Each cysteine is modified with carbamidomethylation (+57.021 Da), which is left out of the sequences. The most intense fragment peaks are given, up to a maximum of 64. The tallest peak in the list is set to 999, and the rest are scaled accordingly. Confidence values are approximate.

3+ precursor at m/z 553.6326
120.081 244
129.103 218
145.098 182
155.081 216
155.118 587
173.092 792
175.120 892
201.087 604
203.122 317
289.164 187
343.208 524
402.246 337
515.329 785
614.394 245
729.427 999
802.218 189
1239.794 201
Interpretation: VMTAVDEALDVLINR
Match confidence: good
Mods: none; Molecular formula: C71H123N19O24S; Precursor mass error: +3.0 ppm; Backbone bonds with an ion: 6 of 14; From protein: Flagellar hook-associated protein 1 (flgK, A0AAJ5VCY2); Position in protein: 449-463; Precursor neutral mass: 1657.876 Da; Order not fixed by the main ion series: V1-L9
Ions assigned: 175.120 is y1; 289.164 is y2; 402.246 is y3; 515.329 is y4; 614.394 is y5; 729.427 is y6; 203.122 is a2; 145.098 is int(TA-CO); 155.081 is int(TA-H2O); 173.092 is int(TA); 201.087 is int(EA)

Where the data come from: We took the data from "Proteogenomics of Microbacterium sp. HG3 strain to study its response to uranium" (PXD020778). The sample was prepared from Microbacterium sp. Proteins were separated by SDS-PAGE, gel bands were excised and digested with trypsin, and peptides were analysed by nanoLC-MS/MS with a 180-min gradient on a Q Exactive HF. Recorded for this sample: strain: HG3. Peptides were generated by digestion with trypsin. Instrument: Q Exactive HF.